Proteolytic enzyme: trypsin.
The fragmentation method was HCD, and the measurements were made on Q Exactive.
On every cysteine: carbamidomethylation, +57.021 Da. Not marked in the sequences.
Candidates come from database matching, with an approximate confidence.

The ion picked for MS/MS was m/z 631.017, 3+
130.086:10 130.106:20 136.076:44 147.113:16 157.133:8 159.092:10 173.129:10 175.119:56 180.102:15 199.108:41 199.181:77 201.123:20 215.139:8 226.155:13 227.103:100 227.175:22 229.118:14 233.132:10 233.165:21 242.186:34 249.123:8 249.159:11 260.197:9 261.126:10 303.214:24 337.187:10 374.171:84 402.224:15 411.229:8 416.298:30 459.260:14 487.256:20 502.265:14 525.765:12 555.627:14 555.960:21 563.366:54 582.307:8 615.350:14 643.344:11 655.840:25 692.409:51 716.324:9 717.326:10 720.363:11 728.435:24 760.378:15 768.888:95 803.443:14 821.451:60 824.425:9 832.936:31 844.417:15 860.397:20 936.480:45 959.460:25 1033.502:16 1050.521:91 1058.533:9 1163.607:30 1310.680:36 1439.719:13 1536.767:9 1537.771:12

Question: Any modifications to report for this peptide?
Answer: None to report.

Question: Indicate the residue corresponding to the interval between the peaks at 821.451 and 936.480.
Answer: Observed 115.029, residue mass 115.027, matched to aspartate (D).

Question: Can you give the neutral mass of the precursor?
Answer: From (m/z − 1.00728) × 3 we get 1890.029 Da.

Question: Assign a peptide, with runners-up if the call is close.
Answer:
1) ILKPEFINDEEFLKR (0.99)

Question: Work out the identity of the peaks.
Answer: 227.10 [int PE] | 768.89 [y12++] | 1050.52 [y8+] | 374.17 [int PEF] | 199.18 [a2+] | 821.45 [y6+] | 175.12 [y1+] | 563.37 [y4+] | 692.41 [y5+] | 936.48 [y7+] | 199.11 [int PE-CO] | 1310.68 [y10+] | 242.19 [int LK] | 832.94 [y13++] | 1163.61 [y9+] | 416.30 [y3+] | 655.84 [y10++] | 728.44 [b6+] | 303.21 [y2+] | 227.18 [b2+] | 555.96 [y13+++ isotope] | 487.26 [int PEFI] | 1033.50 [y8-NH3+] | 760.38 [y12-NH3++] | 402.22 [y6-H2O++] | 803.44 [y6-H2O+] | 555.63 [y13+++] | 502.27 [int KPEF] | 226.16 [int KP] | 1439.72 [y11+] | 525.77 [y8++] | 1537.77 [y12+ isotope] | 720.36 [y11++] | 1536.77 [y12+] | 824.43 [y13-NH3++] | 716.32 [int PEFIND] | 411.23 [y6++] | 582.31 [y9++]